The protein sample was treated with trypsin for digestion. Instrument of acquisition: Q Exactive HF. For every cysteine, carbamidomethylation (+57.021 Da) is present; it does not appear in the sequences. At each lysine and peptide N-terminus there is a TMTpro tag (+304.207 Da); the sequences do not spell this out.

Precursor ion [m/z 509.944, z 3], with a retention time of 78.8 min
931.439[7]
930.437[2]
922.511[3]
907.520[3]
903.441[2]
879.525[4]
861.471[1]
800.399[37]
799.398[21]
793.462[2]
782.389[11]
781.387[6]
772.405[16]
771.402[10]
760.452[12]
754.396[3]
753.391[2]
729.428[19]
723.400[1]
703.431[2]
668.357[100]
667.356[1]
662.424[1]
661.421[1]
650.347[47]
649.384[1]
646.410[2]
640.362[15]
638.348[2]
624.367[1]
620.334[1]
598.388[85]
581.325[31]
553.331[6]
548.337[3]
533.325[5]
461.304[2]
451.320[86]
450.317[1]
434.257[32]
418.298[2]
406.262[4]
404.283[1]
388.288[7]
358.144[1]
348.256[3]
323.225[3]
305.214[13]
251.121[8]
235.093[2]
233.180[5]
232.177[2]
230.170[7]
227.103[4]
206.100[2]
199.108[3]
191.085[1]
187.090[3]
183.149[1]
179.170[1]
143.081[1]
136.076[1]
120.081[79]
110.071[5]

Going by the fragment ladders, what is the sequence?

Precursor at m/z 509.944 and 3+, hence neutral mass 1526.810 Da.

Take water plus a proton (19.018) as the start and read the y series from the C-terminus:
y1 451.320: +432.302 = K(+304.21)
y2 598.388: +147.068 = F
y3 729.428: +131.040 = M
From the last y ion up to MH+: 798.39 = a gap that this step does not resolve

The b ions, taken from the N-terminus, build up from a proton (1.007):
b1 434.257: +433.250 = E with the terminal +304.21
b2 581.325: +147.068 = F
b3 668.357: +87.032 = S
b4 799.398: +131.041 = M
b5 930.437: +131.039 = M
From the final b ion to the whole peptide (MH+ minus water): 579.37 = maybe F + K(+304.21); order not shown

Result: EFSMMFK, 1526.812 Da (calculated).

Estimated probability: 0.99
Interpreted peaks: {"Imm-F": 120.08, "whole tag": 305.21, "a_1": 406.26, "b_1": 434.26, "y_1": 451.32, "a_2": 553.33, "b_2": 581.33, "y_2": 598.39, "a_3": 640.36, "b_3-H2O": 650.35, "b_3": 668.36, "y_3": 729.43, "a_4": 771.40, "b_4-H2O": 781.39, "b_4": 799.40, "b_5": 930.44}